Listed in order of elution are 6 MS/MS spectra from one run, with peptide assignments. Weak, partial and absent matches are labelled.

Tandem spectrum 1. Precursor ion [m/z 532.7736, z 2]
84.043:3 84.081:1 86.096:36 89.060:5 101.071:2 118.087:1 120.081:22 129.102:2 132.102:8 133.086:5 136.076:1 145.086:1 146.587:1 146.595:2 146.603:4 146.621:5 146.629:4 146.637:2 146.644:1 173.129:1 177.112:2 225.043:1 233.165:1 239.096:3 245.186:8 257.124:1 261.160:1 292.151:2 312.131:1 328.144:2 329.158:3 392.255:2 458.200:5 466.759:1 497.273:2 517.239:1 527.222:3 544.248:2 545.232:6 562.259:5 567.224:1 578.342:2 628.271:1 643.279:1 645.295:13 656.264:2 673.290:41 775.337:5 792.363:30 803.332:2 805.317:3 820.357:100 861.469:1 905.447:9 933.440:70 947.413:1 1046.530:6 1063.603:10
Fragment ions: [(132.102, "y1 +L"), (245.186, "y2 +L"), (392.255, "y3 +F"), (329.158, "b3 +RGD"), (458.200, "b4 +E"), (545.232, "b5 +S"), (673.290, "b6 +Q"), (820.357, "b7 +F"), (933.440, "b8 +L"), (312.131, "b3-NH3"), (527.222, "b5-H2O"), (656.264, "b6-NH3"), (328.144, "b6-H2O 2+"), (803.332, "b7-NH3"), (517.239, "a5"), (645.295, "a6"), (792.363, "a7"), (905.447, "a8"), (233.165, "internal FL-CO"), (261.160, "internal FL"), (84.043, "immonium E-H2O"), (86.096, "immonium L/I"), (101.071, "immonium Q"), (120.081, "immonium F")]
Potential peptides: {"RGDESQFLL": 0.95}
PTMs: none | Chemical formula: C46H73N13O16 | Precursor error: +2.7 ppm | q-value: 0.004 | Observed mass: 1063.533 Da | Residues the ladder does not order: R1-D3

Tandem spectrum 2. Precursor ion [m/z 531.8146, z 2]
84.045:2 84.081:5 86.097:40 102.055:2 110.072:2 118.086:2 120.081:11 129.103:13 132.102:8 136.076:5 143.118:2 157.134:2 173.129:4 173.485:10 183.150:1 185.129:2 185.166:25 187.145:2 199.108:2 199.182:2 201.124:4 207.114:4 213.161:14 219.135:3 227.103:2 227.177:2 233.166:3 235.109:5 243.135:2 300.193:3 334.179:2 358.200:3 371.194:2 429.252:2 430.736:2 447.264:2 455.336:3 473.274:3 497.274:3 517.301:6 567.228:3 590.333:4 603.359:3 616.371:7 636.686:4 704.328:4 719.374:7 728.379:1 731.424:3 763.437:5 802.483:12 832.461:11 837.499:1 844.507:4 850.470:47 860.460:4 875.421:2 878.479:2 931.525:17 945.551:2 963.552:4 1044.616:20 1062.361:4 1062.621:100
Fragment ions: [(132.102, "y1 +L"), (517.301, "y4 +KQE"), (616.371, "y5 +V"), (763.437, "y6 +F"), (850.470, "y7 +S"), (963.552, "y8 +L"), (213.161, "b2 +VL"), (300.193, "b3 +S"), (447.264, "b4 +F"), (802.483, "b7 +VKQ"), (931.525, "b8 +E"), (243.135, "y2-H2O"), (371.194, "y3-H2O"), (832.461, "y7-H2O"), (945.551, "y8-H2O"), (473.274, "y8-H2O 2+"), (429.252, "b4-H2O"), (185.166, "a2"), (1062.621, "prec"), (173.129, "internal LS-CO"), (201.124, "internal LS"), (207.114, "internal SF-CO"), (235.109, "internal SF"), (334.179, "internal SFV"), (84.045, "immonium E-H2O"), (84.081, "immonium K-NH3"), (86.097, "immonium L/I"), (102.055, "immonium E"), (120.081, "immonium F")]
Potential peptides: {"VLSFVKQEL": 0.99}
PTMs: none | Chemical formula: C50H83N11O14 | Precursor error: +2.4 ppm | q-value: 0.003 | Observed mass: 1061.615 Da | Residues the ladder does not order: K6-Q7

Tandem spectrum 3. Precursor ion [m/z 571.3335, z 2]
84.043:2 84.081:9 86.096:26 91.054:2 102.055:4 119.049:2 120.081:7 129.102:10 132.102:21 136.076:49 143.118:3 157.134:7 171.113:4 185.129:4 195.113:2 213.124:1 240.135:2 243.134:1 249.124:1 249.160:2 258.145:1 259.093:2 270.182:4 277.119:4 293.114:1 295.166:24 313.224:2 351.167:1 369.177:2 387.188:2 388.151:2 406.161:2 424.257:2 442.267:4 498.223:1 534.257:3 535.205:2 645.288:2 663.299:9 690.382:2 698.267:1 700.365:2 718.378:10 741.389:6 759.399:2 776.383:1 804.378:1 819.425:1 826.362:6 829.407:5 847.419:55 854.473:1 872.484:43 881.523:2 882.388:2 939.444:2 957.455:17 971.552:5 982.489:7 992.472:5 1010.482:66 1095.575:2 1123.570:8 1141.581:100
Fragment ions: [(132.102, "y1 +L"), (872.484, "y8"), (971.552, "y9 +V"), (171.113, "b2 +GL"), (270.182, "b3 +V"), (881.523, "b9"), (243.134, "y2-H2O"), (854.473, "y8-H2O"), (143.118, "a2"), (84.043, "immonium E-H2O"), (86.096, "immonium L/I"), (102.055, "immonium E")]
Potential peptides: {"GLVPTRGSLEL": 0.50, "something unlisted": 0.50}
Observed mass: 1140.652 Da

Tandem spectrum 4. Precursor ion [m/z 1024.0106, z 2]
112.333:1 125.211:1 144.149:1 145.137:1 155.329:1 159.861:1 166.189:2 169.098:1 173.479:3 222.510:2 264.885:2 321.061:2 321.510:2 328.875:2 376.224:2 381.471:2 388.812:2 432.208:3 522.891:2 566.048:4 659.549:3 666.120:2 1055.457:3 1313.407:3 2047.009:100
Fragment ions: no ion series assigned
Potential peptides: not identified
Observed mass: 2046.007 Da

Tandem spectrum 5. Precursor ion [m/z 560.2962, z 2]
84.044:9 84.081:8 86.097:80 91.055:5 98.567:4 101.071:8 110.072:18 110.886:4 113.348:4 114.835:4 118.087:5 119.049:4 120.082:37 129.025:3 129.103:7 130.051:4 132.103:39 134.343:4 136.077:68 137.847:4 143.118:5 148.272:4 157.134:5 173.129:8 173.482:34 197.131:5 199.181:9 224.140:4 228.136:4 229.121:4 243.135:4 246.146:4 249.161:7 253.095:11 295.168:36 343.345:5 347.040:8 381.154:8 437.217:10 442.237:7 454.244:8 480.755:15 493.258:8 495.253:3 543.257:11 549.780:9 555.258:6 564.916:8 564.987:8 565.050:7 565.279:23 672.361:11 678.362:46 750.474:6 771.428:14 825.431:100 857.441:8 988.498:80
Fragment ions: [(132.103, "y1 +L"), (295.168, "y2 +Y"), (442.237, "y3 +F"), (437.217, "b4"), (565.279, "b5 +Q"), (678.362, "b6 +L"), (825.431, "b7 +F"), (988.498, "b8 +Y"), (157.134, "a2"), (253.095, "internal HD"), (381.154, "internal HDQ"), (84.044, "immonium Q-NH3"), (86.097, "immonium L/I"), (101.071, "immonium Q"), (110.072, "immonium H"), (120.082, "immonium F"), (136.077, "immonium Y")]
Potential peptides: {"ALHDQLFYL": 0.90}
PTMs: none | Chemical formula: C54H78N12O14 | Precursor error: +1.6 ppm | Observed mass: 1118.578 Da | Residues the ladder does not order: A1-D4

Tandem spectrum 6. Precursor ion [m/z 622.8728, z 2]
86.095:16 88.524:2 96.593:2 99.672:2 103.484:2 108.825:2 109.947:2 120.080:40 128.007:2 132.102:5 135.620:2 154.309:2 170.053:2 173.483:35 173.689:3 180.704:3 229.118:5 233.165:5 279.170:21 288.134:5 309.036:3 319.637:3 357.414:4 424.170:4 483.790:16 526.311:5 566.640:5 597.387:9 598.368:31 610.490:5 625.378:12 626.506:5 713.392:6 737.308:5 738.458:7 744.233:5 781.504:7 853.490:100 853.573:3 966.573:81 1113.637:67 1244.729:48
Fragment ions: [(132.102, "y1 +L"), (279.170, "y2 +F"), (526.311, "b4"), (625.378, "b5 +V"), (738.458, "b6 +L"), (853.490, "b7 +D"), (966.573, "b8 +L"), (483.790, "b8 2+"), (1113.637, "b9 +F"), (597.387, "a5"), (1244.729, "prec"), (229.118, "internal LD"), (86.095, "immonium L/I"), (120.080, "immonium F")]
Potential peptides: {"RQLQVLDLFL": 0.98}
PTMs: none | Chemical formula: C58H97N15O15 | Precursor error: +1.8 ppm | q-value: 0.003 | Observed mass: 1243.731 Da | Residues the ladder does not order: R1-Q4

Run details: This one is from Homo sapiens. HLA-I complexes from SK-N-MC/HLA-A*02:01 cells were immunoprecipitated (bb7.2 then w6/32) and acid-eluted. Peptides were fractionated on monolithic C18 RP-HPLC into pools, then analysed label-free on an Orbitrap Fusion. Prep note: protease digestion skipped. Which instrument? Orbitrap Fusion.